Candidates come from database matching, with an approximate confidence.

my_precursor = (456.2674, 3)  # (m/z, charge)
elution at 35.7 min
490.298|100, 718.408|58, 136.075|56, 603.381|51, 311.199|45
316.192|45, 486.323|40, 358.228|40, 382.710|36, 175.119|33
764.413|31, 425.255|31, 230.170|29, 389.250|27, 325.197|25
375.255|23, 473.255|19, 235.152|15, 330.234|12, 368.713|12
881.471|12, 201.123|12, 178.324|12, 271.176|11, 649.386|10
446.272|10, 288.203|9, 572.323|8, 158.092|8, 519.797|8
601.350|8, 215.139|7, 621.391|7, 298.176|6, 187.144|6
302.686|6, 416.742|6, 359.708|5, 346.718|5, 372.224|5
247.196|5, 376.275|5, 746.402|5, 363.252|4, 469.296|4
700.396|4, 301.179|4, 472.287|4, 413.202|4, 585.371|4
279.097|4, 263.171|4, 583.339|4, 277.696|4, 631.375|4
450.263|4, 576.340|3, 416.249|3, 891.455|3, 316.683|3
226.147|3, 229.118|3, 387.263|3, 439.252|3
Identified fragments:
y1: 175.119
y2: 288.203
y3: 389.250
y4: 490.298
y5: 603.381
y6: 718.408
y6^2: 359.708
y7: 881.471
b2: 486.323
b3: 649.386
b3^2: 325.197
b4: 764.413
b4^2: 382.710
b5^2: 439.252
y1-17: 158.092
y2-17: 271.176
y3-17: 372.224
y4-18: 472.287
y5-18: 585.371
y6-18: 700.396
b2-17: 469.296
b2-17^2: 235.152
b3-18: 631.375
b3-18^2: 316.192
b3-17^2: 316.683
b4-18: 746.402
a3: 621.391
precursor-18^3: 450.263
int(IT-28): 187.144
int(DI-28): 201.123
int(IT): 215.139
int(DI): 229.118
int(YD): 279.097
Y immonium: 136.075
intact tag: 230.170
First choice: QK(+229.16)YDITTLR
Match probability: 99%
Next best: none
PTMs: a TMT 6/10/11-plex tag on K2
Molecular formula: C58[13C]4H104N15[15N]O18
Monoisotopic mass: 1365.7819 Da
Error: -1.1 ppm
Share of listed intensity explained: 69%
Bond coverage: 7 of 8
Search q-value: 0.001
Protein match: Troponin T, fast skeletal muscle (Tnnt3, Q9QZ47)
Protein positions: 238-246
Organism: Mus musculus
Observed mass: 1365.780 Da
Order not shown by the fragments: Q1-K2

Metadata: The analysed material came from Mus musculus. Conditions of this sample: strain: C57BL/6J; material: quadriceps muscle; extract: TiO2 phosphopeptide enrichment (acetyl-lysine flow-through); sex: female; mixed groups: young, aged, aged + Corylin, pooled reference. Digestion protease: trypsin. MS/MS acquired on Orbitrap Fusion Lumos.